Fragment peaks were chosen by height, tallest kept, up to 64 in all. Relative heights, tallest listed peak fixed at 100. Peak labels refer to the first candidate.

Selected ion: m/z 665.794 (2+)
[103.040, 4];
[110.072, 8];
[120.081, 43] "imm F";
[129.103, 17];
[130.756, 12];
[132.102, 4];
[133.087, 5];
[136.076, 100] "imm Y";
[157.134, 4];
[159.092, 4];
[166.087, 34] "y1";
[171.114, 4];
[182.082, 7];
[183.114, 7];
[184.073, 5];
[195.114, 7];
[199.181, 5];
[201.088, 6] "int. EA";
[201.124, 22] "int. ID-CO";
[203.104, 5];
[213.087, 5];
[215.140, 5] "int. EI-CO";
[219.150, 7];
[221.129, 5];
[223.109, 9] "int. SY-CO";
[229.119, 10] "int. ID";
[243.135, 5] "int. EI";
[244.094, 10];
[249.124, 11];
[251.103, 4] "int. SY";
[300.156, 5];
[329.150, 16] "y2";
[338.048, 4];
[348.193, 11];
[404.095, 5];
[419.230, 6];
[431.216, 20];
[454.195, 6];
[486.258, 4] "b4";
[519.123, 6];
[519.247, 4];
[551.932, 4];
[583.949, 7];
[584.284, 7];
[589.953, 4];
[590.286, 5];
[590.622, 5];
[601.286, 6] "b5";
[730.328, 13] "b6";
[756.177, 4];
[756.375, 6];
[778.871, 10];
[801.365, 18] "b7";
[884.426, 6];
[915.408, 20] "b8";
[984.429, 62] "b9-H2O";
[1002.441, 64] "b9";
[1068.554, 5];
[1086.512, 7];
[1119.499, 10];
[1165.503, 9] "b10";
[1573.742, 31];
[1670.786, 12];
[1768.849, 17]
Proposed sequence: KEIDDEANSYF
Confidence in the match: 99%
Close rivals: -
Modifications: none
Theoretical neutral mass: 1329.5725 Da
Explained intensity: 57%
Bonds covered: 7 of 10
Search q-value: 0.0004
Order not shown by the fragments: K1-D4

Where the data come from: Sample source (organism): Homo sapiens. Experimental condition: material: xenograft tumor from NSG mouse; clinical group: acute myeloid leukemia; extract: MHC class I peptides. The samples were not digested with a protease. Instrument for these spectra: Q Exactive HF.